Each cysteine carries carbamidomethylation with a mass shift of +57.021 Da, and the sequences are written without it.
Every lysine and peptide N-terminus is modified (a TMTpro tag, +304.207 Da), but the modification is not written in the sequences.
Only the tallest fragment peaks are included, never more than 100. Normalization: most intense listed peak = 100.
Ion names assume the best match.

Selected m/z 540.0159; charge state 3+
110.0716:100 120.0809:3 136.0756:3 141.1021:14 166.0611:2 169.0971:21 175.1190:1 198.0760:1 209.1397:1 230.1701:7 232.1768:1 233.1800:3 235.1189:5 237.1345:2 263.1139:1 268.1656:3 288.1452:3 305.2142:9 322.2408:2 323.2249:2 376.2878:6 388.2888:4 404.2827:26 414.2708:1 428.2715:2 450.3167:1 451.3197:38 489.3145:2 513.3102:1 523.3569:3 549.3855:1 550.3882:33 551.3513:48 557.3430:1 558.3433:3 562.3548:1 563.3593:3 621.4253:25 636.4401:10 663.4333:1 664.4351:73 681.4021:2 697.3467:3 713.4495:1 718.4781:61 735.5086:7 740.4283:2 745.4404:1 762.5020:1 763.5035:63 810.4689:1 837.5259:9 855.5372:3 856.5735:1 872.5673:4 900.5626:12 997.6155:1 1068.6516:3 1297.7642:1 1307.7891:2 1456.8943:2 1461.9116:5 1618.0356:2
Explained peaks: 451.3197 y1 +K; 550.3882 y2 +V; 621.4253 y3 +A; 718.4781 y4 +P; 855.5372 y5 +H; 428.2715 y5++; 404.2827 b1 +V; 551.3513 b2 +F; 664.4351 b3 +I; 763.5035 b4 +V; 900.5626 b5 +H; 997.6155 b6 +P; 1068.6516 b7 +A; 376.2878 a1; 523.3569 a2; 636.4401 a3; 735.5086 a4; 872.5673 a5; 1618.0356 precursor; 141.1021 internal PA-CO; 169.0971 internal PA; 209.1397 internal VH-CO; 235.1189 internal HP; 237.1345 internal VH; 268.1656 internal PAV; 110.0716 imm H; 120.0809 imm F; 305.2142 tag ion
Top hit: VFIVHPAVK [99%]
PTMs: only the fixed ones
Intensity explained: 88%
Backbone bonds with an ion: 8 of 8
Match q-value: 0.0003

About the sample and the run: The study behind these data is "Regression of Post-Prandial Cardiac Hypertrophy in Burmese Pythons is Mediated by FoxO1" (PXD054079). The material is from Python bivittatus. Conditions of this sample: material: heart ventricle tissue; mixed: pooled feeding timepoints (TMT multiplex). Protein cleavage by trypsin. MS used: Q Exactive HF-X. Peaks come from MaxQuant's processed lists, in which most multiply charged fragments are given as 1+.